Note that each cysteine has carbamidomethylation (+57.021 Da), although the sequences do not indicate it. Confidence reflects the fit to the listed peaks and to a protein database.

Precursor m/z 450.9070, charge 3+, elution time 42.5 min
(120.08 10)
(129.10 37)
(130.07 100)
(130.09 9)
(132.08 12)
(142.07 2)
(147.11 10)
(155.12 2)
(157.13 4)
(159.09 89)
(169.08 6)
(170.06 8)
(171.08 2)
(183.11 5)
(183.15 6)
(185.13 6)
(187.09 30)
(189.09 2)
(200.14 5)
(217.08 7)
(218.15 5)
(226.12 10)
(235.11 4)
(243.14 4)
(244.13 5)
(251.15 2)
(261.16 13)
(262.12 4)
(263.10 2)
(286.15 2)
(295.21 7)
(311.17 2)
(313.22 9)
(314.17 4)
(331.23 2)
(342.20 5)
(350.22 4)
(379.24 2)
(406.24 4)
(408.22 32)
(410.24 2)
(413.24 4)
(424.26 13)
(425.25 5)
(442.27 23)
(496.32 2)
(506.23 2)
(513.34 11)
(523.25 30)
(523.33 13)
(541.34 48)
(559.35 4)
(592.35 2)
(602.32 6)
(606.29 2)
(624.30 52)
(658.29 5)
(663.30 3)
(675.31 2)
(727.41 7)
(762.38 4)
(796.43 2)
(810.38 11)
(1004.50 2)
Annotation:
ion	m/z
immonium F	120.08
y1-H2O	129.10
y1-NH3	130.09
y1	147.11
internal AL-CO	157.13
immonium W	159.09
b2-NH3	183.11
internal AL	185.13
internal TD-CO	189.09
b2	200.14
internal TD	217.08
internal DF-CO	235.11
internal LE	243.14
y2-NH3	244.13
y2	261.16
internal FN	262.12
internal DF	263.10
internal VW	286.15
b3-H2O	295.21
b3	313.22
internal ALE	314.17
internal LEV	342.20
y3	408.22
internal ALEV	413.24
b4-H2O	424.26
b4	442.27
y4-NH3	506.23
a5	513.34
y4	523.25
b5-H2O	523.33
b5	541.34
y5-H2O	606.29
y5	624.30
b6	727.41
y6	810.38
Likeliest peptide: KALEVWTDFNK
Confidence: 99%
Modified residues: none
Molecular formula: C63H95N15O18
Calculated monoisotopic mass: 1349.6980 Da
Mass error: +0.9 ppm
Intensity explained: 68%
Bonds covered: 9 of 10
Organism: Homo sapiens
Measured neutral mass: 1349.699 Da
Order not shown by the fragments: K1-A2

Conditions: Material from Homo sapiens was analysed. Method used for fragmentation: HCD.